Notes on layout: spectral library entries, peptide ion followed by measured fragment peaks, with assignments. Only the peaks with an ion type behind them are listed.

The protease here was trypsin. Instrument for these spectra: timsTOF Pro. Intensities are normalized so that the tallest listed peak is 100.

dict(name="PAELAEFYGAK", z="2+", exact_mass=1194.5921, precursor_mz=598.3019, ms2=[
    (275.173, 22, "y3"),
    (438.237, 9, "y4"),
    (585.294, 19, "y5"),
    (611.297, 22, "b6"),
    (714.339, 29, "y6"),
    (758.373, 16, "b7"),
    (785.378, 51, "y7"),
    (898.458, 77, "y8"),
    (1010.473, 14, "y9-NH3"),
    (1027.503, 100, "y9"),
    (1080.512, 15, "y10-H2O"),
    (1098.537, 60, "y10")
])
How sure: firm, 99%